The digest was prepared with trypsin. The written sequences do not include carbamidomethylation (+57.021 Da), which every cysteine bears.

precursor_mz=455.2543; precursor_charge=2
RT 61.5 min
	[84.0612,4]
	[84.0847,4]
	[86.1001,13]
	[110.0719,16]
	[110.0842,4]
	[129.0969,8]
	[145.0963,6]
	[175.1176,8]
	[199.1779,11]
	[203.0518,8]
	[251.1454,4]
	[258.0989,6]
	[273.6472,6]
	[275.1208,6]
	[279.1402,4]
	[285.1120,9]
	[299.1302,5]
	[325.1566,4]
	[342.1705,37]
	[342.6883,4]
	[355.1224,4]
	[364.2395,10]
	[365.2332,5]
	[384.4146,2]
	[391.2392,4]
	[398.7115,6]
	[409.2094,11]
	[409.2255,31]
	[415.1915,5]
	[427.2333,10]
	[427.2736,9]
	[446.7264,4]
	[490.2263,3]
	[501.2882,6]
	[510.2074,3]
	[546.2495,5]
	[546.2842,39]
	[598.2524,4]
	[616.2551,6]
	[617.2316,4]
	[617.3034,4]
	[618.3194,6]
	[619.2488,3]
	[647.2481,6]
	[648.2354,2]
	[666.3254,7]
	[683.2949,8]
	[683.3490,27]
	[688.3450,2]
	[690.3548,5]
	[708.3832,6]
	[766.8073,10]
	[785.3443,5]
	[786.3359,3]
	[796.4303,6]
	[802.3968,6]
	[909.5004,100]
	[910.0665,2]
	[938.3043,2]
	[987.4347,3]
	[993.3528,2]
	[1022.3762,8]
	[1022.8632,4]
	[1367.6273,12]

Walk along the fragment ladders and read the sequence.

Precursor m/z 455.2543, charge 2+, neutral mass 908.494 Da.

Stepping through the y ions from the C-terminus, beginning from water plus a proton (19.018):
y1 175.1176: +156.0998 = R
y3 409.2255: +234.1079 = a gap that could be A + Y, or F + S, or H + P
y4 546.2842: +137.0587 = H
y5 683.3490: +137.0648 = H
y6 796.4303: +113.0813 = L/I
The gap from the last y ion to the whole peptide (MH+) is 113.07, which corresponds to L/I

The b-ion series, read from the N-terminus, with a start of 1.007 (one proton):
b? 364.2395: +363.2322 = a stretch of undetermined residues
b? 501.2882: +137.0487 = H
MH+ - H2O - last b ion: 390.20 = a stretch of undetermined residues

Sequence with mass gaps: LLHH{234.1079}R. L = Leu or Ile.

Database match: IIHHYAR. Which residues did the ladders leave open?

Gap 234.1079 -> YA (234.100)
Total: 908.498 Da calculated, 908.494 Da from the precursor.

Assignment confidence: good
Peak labels: {"175.12": "y1", "409.23": "y3", "546.28": "y4", "273.65": "y4^2+", "683.35": "y5", "342.17": "y5^2+", "796.43": "y6", "398.71": "y6^2+", "364.24": "b3", "501.29": "b4", "251.15": "b4^2+", "666.33": "y5-NH3", "199.18": "a2", "86.10": "L/I immonium", "110.07": "H immonium"}